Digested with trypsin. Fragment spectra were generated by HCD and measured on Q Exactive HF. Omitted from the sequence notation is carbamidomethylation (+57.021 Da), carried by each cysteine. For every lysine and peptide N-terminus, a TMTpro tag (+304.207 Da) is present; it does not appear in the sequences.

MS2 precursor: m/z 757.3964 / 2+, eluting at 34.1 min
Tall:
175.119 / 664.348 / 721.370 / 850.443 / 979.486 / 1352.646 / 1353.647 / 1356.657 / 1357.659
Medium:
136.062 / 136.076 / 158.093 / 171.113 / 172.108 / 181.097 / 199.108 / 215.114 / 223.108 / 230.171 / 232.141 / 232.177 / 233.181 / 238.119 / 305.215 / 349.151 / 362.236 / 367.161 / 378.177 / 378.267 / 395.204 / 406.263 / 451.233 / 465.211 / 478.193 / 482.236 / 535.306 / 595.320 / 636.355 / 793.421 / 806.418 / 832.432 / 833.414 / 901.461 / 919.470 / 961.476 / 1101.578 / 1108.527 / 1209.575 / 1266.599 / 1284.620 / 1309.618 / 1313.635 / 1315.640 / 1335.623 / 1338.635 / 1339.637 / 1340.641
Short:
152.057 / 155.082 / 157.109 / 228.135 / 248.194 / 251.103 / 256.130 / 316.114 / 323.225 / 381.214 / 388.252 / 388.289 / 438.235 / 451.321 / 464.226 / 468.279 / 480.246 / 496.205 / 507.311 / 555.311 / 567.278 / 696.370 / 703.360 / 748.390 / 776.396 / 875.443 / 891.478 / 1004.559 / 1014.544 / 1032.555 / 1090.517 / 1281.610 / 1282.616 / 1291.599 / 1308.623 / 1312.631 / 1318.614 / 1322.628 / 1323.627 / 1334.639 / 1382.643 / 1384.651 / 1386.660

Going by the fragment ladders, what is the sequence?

The precursor at m/z 757.3964 with charge 2+ has a neutral mass of 1512.778 Da.

Starting from water plus a proton (19.018), the y series reads from the C-terminus:
y1 175.119: +156.101 = R
y2 232.141: +57.022 = G
y3 395.204: +163.063 = Y
y4 482.236: +87.032 = S
y5 595.320: +113.084 = L/I
y6 696.370: +101.050 = T
y7 793.421: +97.051 = P
y8 850.443: +57.022 = G
y9 979.486: +129.043 = E
y10 1108.527: +129.041 = E
MH+ exceeds the last y ion by 405.26, corresponding to T with the terminal +304.21

Starting from a proton (1.007), the b series reads from the N-terminus:
b1 406.263: +405.256 = T with the terminal +304.21
b2 535.306: +129.043 = E
b3 664.348: +129.042 = E
b4 721.370: +57.022 = G
b6 919.470: +198.100 = perhaps P + T (order unknown)
b7 1032.555: +113.085 = L/I

The peptide TEEGPTLSYGR is the match, with a theoretical mass of 1512.774 Da. These steps cannot tell L from I.

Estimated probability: 0.99
Fragment assignments:
mz,ion
136.076,Imm-Y
155.082,internal GP
157.109,y1-18
158.093,y1-17
171.113,internal PT-28
175.119,y1
181.097,internal PT-18
199.108,internal PT
215.114,y2-17
223.108,internal SY-28
232.141,y2
238.119,internal GPT-18
251.103,internal SY
256.130,internal GPT
305.215,intact tag
316.114,internal EEG
378.177,y3-17
378.267,a1
395.204,y3
406.263,b1
464.226,y4-18
465.211,y4-17
482.236,y4
507.311,a2
535.306,b2
595.320,y5
636.355,a3
664.348,b3
696.370,y6
703.360,b4-18
721.370,b4
748.390,precursor-18^2
776.396,y7-17
793.421,y7
832.432,y8-18
833.414,y8-17
850.443,y8
891.478,a6
901.461,b6-18
919.470,b6
961.476,y9-18
979.486,y9
1004.559,a7
1014.544,b7-18
1032.555,b7
1090.517,y10-18
1101.578,b8-18
1108.527,y10